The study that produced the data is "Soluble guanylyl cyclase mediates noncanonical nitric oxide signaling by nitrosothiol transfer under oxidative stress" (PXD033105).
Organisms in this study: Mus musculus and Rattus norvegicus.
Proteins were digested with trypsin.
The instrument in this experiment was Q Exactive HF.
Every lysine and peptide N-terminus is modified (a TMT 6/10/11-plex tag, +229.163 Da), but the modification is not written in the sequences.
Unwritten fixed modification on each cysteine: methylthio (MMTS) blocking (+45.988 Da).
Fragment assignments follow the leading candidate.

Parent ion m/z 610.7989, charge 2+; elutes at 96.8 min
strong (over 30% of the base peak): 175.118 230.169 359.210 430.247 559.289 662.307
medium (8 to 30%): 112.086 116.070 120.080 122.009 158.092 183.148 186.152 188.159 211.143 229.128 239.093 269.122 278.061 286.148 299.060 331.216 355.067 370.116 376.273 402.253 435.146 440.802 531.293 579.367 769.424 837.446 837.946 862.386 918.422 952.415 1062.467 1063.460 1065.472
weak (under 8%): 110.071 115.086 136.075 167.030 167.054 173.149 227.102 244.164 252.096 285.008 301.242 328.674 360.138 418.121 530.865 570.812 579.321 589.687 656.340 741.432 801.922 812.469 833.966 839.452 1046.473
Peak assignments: {"imm R-NH3": 112.086, "y1-NH3": 158.092, "y1": 175.118, "internal PL-CO": 183.148, "internal PL": 211.143, "internal EP": 227.102, "whole tag": 230.169, "internal CQ": 278.061, "y2-NH3": 286.148, "a1": 331.216, "b1": 359.210, "internal PLC": 360.138, "a2": 402.253, "b2": 430.247, "y3-NH3": 435.146, "a3": 531.293, "b3": 559.289, "b4": 656.340, "y5": 662.307, "a5": 741.432, "b5": 769.424, "y7": 862.386, "b6": 918.422, "b7": 1046.473}
Candidate sequences:
- EAEPLCQR: almost certain, 99%
Modifications: only the fixed ones; Matched intensity: 61%; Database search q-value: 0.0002; Observed mass: 1219.583 Da